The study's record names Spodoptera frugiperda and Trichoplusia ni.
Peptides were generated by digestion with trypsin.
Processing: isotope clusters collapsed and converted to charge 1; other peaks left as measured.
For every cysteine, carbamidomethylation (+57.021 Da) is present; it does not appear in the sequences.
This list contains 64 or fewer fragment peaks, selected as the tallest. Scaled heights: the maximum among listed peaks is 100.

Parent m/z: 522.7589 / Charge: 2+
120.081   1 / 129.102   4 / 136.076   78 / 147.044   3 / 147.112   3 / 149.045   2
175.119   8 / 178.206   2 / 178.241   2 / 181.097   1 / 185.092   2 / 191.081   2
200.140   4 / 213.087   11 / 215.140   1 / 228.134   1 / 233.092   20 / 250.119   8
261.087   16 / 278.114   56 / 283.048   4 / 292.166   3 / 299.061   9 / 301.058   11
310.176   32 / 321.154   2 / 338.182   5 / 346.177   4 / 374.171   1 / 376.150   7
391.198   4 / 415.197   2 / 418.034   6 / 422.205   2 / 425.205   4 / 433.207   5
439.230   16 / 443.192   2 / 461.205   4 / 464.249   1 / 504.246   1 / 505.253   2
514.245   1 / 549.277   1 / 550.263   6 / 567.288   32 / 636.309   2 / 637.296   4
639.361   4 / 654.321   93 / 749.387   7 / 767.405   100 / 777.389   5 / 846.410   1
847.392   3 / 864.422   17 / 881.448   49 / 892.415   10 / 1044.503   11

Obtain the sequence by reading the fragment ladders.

Precursor: m/z 522.7589; charge: 2+; neutral mass: 1043.503 Da.

y ions in order from the C-terminus, measured from water plus a proton (19.018):
y1 175.119: +156.101 = R
y2 338.182: +163.063 = Y
y3 439.230: +101.048 = T
y4 567.288: +128.058 = Q
y5 654.321: +87.033 = S
y6 767.405: +113.084 = L/I
y7 881.448: +114.043 = N
Spacing between the final y ion and MH+: 163.06 = Y

For the b series, read from the N-terminus and start from a proton (1.007):
b2 278.114: +277.107 = maybe N + Y; order not shown
b3 391.198: +113.084 = L/I

For the matched peptide, YNLSQTYR, the calculated mass is 1043.504 Da. Telling L from I takes more than these masses.

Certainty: 0.99
Interpreted peaks:
| m/z | ion |
|---|---|
| 136.076 | immonium Y |
| 175.119 | y(1) |
| 200.140 | NL-CO internal |
| 228.134 | NL internal |
| 250.119 | a(2) |
| 261.087 | b(2)-NH3 |
| 278.114 | b(2) |
| 321.154 | y(2)-NH3 |
| 338.182 | y(2) |
| 374.171 | b(3)-NH3 |
| 391.198 | b(3) |
| 422.205 | y(3)-NH3 |
| 439.230 | y(3) |
| 461.205 | b(4)-NH3 |
| 514.245 | prec-NH3 2+ |
| 549.277 | y(4)-H2O |
| 550.263 | y(4)-NH3 |
| 567.288 | y(4) |
| 636.309 | y(5)-H2O |
| 637.296 | y(5)-NH3 |
| 654.321 | y(5) |
| 749.387 | y(6)-H2O |
| 767.405 | y(6) |
| 864.422 | y(7)-NH3 |
| 881.448 | y(7) |